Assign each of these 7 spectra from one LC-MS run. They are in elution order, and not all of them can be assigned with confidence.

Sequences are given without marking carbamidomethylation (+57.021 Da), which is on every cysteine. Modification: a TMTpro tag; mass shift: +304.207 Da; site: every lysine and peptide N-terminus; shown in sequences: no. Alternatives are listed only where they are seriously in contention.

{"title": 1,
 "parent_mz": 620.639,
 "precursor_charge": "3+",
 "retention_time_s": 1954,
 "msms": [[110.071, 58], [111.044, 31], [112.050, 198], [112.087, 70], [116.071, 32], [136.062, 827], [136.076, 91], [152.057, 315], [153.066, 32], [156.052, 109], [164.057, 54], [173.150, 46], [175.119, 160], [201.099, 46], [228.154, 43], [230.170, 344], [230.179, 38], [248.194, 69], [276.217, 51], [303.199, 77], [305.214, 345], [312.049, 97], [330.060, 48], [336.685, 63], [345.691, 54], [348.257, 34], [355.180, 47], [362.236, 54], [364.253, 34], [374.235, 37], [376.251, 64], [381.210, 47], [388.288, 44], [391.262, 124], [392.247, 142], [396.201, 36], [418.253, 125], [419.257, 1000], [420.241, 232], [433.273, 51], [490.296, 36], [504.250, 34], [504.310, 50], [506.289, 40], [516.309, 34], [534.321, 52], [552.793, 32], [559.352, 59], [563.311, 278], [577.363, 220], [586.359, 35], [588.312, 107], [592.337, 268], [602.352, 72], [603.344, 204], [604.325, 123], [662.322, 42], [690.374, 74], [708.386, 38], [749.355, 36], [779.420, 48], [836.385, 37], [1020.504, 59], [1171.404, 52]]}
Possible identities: {"QSSTAASSSSSANSGAR": "90%"}
Bonds covered: 8 of 16 | Source protein: Protein shisa-2 homolog (SHISA2, Q6UWI4) | Taxon: Homo sapiens | Order not fixed by the main ion series: S2-T4, A6-S8, S11-A12, N13-A16
Assignments: 305.214 [cleaved tag], 175.119 [y_1+], 690.374 [b_4-H2O+], 112.087 [immonium R-NH3], 433.273 [b_1+], 779.420 [b_5+], 662.322 [y_7+], 708.386 [b_4+], 836.385 [y_9+], 749.355 [y_8+], 504.250 [y_5+]

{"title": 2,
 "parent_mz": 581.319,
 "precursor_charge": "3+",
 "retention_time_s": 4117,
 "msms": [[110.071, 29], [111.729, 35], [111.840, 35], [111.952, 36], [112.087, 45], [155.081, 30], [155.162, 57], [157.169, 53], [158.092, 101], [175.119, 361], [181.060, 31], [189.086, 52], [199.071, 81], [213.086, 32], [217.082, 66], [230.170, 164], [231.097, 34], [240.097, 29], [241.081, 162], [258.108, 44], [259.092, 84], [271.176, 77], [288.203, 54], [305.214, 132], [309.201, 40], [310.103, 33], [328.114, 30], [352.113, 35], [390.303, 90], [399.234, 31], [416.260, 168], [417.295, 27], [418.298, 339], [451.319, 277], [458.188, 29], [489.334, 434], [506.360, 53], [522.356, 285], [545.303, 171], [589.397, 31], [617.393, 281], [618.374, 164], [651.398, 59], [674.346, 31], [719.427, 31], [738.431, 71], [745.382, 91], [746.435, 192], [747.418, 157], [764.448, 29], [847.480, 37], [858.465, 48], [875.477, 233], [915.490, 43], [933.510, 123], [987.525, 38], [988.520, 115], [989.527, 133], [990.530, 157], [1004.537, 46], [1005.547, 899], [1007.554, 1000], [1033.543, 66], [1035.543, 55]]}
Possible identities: {"LAQEEESEAK": "99%"}
Bonds covered: 9 of 9 | Source protein: Pescadillo homolog (PES1, O00541) | Taxon: Homo sapiens | Order not fixed by the main ion series: none
Assignments: 489.334 [b_2+], 418.298 [b_1+], 522.356 [y_2+], 617.393 [b_3+], 451.319 [y_1+], 875.477 [b_5+], 746.435 [b_4+], 305.214 [cleaved tag], 390.303 [a_1+], 738.431 [y_4+], 651.398 [y_3+], 847.480 [a_5+], 589.397 [a_3+], 458.188 [int AQEE]

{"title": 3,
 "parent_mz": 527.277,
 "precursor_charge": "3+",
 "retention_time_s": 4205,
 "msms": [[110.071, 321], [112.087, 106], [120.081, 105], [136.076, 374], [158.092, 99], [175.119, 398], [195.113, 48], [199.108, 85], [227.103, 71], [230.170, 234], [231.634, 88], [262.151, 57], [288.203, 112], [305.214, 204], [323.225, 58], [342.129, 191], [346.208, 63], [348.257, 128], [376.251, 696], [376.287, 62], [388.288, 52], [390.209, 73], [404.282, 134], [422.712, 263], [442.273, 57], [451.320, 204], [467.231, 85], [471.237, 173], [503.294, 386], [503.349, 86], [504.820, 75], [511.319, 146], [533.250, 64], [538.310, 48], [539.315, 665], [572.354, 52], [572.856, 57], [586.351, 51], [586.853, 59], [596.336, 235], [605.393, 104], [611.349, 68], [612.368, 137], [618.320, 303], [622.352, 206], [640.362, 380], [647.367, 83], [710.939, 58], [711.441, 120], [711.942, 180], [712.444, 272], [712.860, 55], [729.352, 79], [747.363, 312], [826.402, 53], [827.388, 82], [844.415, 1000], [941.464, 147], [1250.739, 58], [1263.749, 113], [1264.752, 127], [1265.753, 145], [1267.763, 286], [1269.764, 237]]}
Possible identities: {"VGADLQDDMRR": "30%"}
Assignments: 175.119 [y_1+], 305.214 [cleaved tag], 404.282 [b_1+], 112.087 [immonium R-NH3], 158.092 [y_1-NH3+], 231.634 [y_3++], 467.231 [y_7++], 647.367 [b_4+], 376.287 [a_1+]

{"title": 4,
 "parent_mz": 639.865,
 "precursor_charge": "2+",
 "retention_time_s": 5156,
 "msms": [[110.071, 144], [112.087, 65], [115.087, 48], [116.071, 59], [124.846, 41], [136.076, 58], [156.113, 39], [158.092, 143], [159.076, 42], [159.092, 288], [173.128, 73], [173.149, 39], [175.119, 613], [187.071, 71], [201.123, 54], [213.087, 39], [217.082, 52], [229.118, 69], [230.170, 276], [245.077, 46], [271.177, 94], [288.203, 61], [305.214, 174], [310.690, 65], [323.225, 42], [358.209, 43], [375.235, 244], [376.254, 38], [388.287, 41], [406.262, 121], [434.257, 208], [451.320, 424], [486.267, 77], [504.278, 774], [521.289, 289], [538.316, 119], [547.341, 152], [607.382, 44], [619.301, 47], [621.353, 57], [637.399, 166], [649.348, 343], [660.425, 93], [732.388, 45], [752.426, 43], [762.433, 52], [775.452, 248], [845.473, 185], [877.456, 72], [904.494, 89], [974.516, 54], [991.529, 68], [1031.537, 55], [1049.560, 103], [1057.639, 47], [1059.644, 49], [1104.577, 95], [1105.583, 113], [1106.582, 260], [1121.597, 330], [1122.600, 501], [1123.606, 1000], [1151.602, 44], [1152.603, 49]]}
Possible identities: {"EILDESLR": "99%"}
Bonds covered: 7 of 7 | Source protein: Programmed cell death 6-interacting protein (PDCD6IP, Q8WUM4) | Taxon: Homo sapiens | Order not fixed by the main ion series: none
Assignments: 504.278 [y_4+], 175.119 [y_1+], 775.452 [b_4+], 375.235 [y_3+], 434.257 [b_1+], 845.473 [y_7+], 305.214 [cleaved tag], 547.341 [b_2+], 158.092 [y_1-NH3+], 406.262 [a_1+], 271.177 [y_2-NH3+], 660.425 [b_3+], 904.494 [b_5+], 486.267 [y_4-H2O+], 991.529 [b_6+], 112.087 [immonium R-NH3], 288.203 [y_2+], 619.301 [y_5+], 732.388 [y_6+], 358.209 [y_3-NH3+]
Probable co-eluting peptide: TDQLDGETDWK (3+, m/z 639.33): 451.320 [y_1+], 521.289 [b_2+], 637.399 [y_2+], 649.348 [b_3+], 752.426 [y_3+], 762.433 [b_4+], 877.456 [b_5+]

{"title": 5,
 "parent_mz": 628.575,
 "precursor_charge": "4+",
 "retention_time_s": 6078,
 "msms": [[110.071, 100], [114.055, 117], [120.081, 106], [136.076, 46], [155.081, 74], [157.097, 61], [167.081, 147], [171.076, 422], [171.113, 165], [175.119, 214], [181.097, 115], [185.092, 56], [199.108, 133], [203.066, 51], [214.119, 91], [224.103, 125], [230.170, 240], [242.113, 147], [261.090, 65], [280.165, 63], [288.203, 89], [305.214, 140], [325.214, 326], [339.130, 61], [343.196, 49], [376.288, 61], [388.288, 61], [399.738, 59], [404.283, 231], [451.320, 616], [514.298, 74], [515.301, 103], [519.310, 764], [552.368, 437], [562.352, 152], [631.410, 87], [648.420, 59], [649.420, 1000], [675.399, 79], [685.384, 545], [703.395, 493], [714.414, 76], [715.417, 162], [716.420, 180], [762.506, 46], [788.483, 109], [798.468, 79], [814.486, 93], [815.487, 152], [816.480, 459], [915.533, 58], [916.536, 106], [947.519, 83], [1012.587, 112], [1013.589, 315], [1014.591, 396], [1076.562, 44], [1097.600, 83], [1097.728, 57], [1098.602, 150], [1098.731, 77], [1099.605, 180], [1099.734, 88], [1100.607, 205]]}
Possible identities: {"VDPSLMEDSDDGPSLPTK": "99%"}
Bonds covered: 10 of 17 | Source protein: Protein RER1 (RER1, O15258) | Taxon: Homo sapiens | Order not fixed by the main ion series: P3-S4, D8-S14
Assignments: 649.420 [y_3+], 519.310 [b_2+], 451.320 [y_1+], 685.384 [b_4-H2O+], 703.395 [b_4+], 816.480 [b_5+], 552.368 [y_2+], 325.214 [y_3++], 404.283 [b_1+], 171.113 [int PT-CO], 167.081 [int PS-H2O], 242.113 [int GPS], 305.214 [cleaved tag], 199.108 [int PT], 224.103 [int GPS-H2O], 181.097 [int PT-H2O], 788.483 [a_5+], 631.410 [y_3-H2O+], 947.519 [b_6+], 798.468 [b_5-H2O+], 675.399 [a_4+], 155.081 [int GP], 261.090 [int ME], 157.097 [int PS-CO], 376.288 [a_1+], 185.092 [int PS], 203.066 [int DS], 762.506 [y_4+], 1076.562 [b_7+]

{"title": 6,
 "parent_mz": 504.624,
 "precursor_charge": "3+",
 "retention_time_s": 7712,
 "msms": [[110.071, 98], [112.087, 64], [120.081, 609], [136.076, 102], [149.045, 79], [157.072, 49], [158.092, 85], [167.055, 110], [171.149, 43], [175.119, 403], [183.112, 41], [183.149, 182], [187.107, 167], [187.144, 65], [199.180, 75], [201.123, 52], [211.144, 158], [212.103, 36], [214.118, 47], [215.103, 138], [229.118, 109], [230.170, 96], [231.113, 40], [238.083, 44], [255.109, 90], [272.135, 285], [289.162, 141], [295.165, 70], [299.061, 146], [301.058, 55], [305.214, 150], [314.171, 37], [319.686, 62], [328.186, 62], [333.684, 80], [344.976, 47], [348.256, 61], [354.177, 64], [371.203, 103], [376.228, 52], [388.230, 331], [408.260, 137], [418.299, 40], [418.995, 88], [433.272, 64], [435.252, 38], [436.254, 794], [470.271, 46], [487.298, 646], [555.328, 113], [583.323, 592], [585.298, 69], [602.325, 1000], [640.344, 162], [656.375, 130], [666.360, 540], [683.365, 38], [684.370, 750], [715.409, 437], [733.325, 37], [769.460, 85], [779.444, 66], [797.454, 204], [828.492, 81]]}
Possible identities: {"MFTLLDVVNR": "99%"}
Bonds covered: 9 of 9 | Source protein: Chondroitin sulfate proteoglycan 4 (CSPG4, Q6UVK1) | Taxon: Homo sapiens | Order not fixed by the main ion series: none
Assignments: 602.325 [y_5+], 436.254 [b_1+], 684.370 [b_3+], 487.298 [y_4+], 120.081 [immonium F], 583.323 [b_2+], 666.360 [b_3-H2O+], 715.409 [y_6+], 175.119 [y_1+], 388.230 [y_3+], 272.135 [y_2-NH3+], 797.454 [b_4+], 187.107 [int DV-CO], 305.214 [cleaved tag], 289.162 [y_2+], 215.103 [int DV], 408.260 [a_1+], 656.375 [a_3+], 555.328 [a_2+], 229.118 [int LD], 371.203 [y_3-NH3+], 769.460 [a_4+], 158.092 [y_1-NH3+], 828.492 [y_7+], 585.298 [y_5-NH3+], 779.444 [b_4-H2O+], 112.087 [immonium R-NH3], 328.186 [int LDV], 201.123 [int LD-CO], 214.118 [int VN], 470.271 [y_4-NH3+], 314.171 [int DVV]

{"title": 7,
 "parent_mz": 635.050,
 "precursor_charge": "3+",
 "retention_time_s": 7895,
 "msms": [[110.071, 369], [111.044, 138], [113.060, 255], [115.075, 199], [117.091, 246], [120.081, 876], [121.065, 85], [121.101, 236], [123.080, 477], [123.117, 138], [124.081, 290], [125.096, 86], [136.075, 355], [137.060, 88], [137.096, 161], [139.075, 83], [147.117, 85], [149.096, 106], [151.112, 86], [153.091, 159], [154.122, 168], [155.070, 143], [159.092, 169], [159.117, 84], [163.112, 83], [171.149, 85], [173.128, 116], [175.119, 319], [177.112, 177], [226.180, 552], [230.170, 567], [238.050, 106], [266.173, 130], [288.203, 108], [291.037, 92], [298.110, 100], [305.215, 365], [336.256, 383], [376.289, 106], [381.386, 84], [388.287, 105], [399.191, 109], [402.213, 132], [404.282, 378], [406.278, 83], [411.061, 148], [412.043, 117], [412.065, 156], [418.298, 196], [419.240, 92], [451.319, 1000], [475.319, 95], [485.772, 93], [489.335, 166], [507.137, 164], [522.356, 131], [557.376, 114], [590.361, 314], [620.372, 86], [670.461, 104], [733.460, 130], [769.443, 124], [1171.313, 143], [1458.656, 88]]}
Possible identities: {"VWINTSDIILVGLR": "60%"}
Assignments: 404.282 [b_1+], 305.215 [cleaved tag], 175.119 [y_1+], 590.361 [b_2+], 159.092 [immonium W], 557.376 [y_5+], 288.203 [y_2+], 376.289 [a_1+], 670.461 [y_6+]

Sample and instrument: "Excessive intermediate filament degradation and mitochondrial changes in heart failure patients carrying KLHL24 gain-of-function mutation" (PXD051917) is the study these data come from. Organism of origin: Homo sapiens. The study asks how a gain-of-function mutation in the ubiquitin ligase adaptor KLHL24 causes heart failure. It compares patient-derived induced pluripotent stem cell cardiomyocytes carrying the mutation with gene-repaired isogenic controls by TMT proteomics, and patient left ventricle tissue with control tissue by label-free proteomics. Enzymatic digestion was performed using trypsin. The measurements used Orbitrap Exploris 480 as the mass spectrometer and HCD for fragmentation.